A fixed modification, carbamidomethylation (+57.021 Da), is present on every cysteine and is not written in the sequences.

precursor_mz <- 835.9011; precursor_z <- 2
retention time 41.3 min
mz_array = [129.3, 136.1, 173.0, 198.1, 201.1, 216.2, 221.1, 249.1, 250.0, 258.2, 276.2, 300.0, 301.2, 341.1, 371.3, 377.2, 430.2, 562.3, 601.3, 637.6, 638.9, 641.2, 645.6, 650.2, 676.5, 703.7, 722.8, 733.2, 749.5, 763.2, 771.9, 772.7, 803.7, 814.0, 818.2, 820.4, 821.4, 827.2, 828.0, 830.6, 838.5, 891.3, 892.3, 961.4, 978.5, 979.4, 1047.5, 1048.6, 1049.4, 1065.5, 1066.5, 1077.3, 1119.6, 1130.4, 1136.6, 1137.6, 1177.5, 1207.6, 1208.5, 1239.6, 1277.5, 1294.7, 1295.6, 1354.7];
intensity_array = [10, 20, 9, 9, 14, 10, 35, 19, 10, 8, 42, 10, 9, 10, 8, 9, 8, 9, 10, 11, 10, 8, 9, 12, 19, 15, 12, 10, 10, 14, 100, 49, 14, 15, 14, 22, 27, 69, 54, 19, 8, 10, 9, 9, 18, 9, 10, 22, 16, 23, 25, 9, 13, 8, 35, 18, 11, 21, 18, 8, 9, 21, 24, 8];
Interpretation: TFQSAASSAARGAFQGN
Match probability: 0.99
Monoisotopic mass: 1669.7808 Da
Mass error: +4.1 ppm
Share of listed intensity explained: 31%
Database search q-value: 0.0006
Neutral mass: 1669.788 Da
Stretches of unproven order: T1-F2, R11-N17
Peak labels: {"y7": 749.5, "y8": 820.4, "y9": 891.3, "y10": 978.5, "y11": 1065.5, "y12": 1136.6, "y13": 1207.6, "y14": 1294.7, "b2": 249.1, "b3": 377.2, "y11-H2O": 1047.5, "a2": 221.1, "parent-H2O^2+": 827.2, "y10 isotope": 979.4, "y12 isotope": 1137.6, "y13 isotope": 1208.5}

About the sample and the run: The sample was obtained from Sus scrofa domesticus. Enzyme used for proteolysis: trypsin. Ions fragmented via HCD. MS2 resolution: low (0.5 m/z tolerance).